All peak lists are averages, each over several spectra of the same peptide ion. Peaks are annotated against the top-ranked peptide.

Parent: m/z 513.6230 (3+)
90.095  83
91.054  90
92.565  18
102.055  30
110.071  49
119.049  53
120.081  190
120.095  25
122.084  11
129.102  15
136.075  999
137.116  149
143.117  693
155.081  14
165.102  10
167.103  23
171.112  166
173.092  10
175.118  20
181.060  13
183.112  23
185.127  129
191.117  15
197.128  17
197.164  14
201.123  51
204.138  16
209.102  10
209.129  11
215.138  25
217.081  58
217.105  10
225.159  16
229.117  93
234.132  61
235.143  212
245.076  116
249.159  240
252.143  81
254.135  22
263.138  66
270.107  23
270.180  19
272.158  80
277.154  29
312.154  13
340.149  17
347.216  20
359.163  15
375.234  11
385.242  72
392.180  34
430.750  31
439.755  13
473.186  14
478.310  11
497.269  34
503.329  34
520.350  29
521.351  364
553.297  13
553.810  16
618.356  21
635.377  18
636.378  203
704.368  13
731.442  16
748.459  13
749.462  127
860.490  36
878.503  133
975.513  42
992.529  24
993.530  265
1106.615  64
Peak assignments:
ion	m/z
y1 +R[Label:13C(6)15N(4)]	185.13
y2 +S	272.16
y3 +I	385.24
y4 +K[Label:13C(6)15N(2)]	521.35
y5 +D	636.38
y6 +I	749.46
y6²⁺	375.23
y7 +E	878.50
y7²⁺	439.76
y8 +D	993.53
y8²⁺	497.27
y9 +I	1106.62
y9²⁺	553.81
b2 +GI	171.11
b3 +V	270.18
y7-H2O	860.49
y7-H2O²⁺	430.75
y8-H2O	975.51
a2	143.12
IS-H2O internal	183.11
IS internal	201.12
DE-CO internal	217.08
ID internal	229.12
VY-CO internal	235.14
DE internal	245.08
YI-CO internal	249.16
DK[Label:13C(6)15N(2)] internal	252.14
VY internal	263.14
YI internal	277.15
YID internal	392.18
DEID internal	473.19
IDK[Label:13C(6)15N(2)]I internal	478.31
imm. E	102.06
imm. Y	136.08
Matches:
  GIVYIDEIDK[Label:13C(6)15N(2)]ISR[Label:13C(6)15N(4)], secure
Chemical formula: C56[13C]12H113N11[15N]6O22
Theoretical neutral mass: 1537.8471 Da
Intensity explained: 78%
Protein match: ATP-dependent Clp protease ATP-binding subunit ClpX (clpX, P0A6H1)
Taxon: Escherichia coli

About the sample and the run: Organism of origin: Escherichia coli. How were the ions fragmented? By HCD.